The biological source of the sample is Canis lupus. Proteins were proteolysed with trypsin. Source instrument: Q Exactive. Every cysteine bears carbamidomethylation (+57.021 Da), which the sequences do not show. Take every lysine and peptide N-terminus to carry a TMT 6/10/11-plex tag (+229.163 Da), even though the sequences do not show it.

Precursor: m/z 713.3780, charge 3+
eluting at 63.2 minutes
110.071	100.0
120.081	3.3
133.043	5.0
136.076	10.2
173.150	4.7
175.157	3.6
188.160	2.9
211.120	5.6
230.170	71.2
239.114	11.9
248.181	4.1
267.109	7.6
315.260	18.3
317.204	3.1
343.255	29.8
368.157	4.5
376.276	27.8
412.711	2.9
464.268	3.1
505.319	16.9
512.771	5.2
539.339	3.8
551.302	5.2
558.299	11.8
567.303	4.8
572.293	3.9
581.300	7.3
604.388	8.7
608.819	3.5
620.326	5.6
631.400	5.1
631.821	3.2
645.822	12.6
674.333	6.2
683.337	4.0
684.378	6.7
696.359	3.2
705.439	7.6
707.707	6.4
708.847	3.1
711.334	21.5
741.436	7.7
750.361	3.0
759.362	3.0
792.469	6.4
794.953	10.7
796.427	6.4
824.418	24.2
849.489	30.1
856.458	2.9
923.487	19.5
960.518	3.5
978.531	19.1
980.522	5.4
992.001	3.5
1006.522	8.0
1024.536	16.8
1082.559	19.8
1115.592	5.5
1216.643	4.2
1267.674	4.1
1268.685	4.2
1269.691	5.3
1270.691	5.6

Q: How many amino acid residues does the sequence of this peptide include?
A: Number of residues: 15.

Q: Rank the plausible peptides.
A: SFSCLVTHQGSTVEK
Estimated probability: 0.90

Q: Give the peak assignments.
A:
mz,ion
110.071,imm H
120.081,imm F
133.043,imm C(cam)
211.120,int. TH-CO
230.170,whole tag
239.114,int. TH
317.204,b(1)
376.276,y(1)
464.268,b(2)
505.319,y(2)
551.302,b(3)
572.293,b(8)-H2O 2+
581.300,b(8) 2+
604.388,y(3)
683.337,a(4)
705.439,y(4)
707.707,parent-NH3 3+
708.847,b(11)-NH3 2+
711.334,b(4)
759.362,b(12)-NH3 2+
792.469,y(5)
796.427,a(5)
824.418,b(5)
849.489,y(6)
923.487,b(6)
960.518,y(7)-NH3
1006.522,b(7)-H2O
1024.536,b(7)

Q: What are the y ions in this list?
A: y1, y2, y3, y4, y5 and y6.

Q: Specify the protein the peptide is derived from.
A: Ig-like domain-containing protein (A0A8C0RQD0), residues 219 to 233 (shared; other genes: 2).

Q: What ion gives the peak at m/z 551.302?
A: Ion: b(3). m/z: 551.302. Corresponds to the first 3 residues (SFS), charge 1+.

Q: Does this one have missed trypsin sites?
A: The peptide contains none.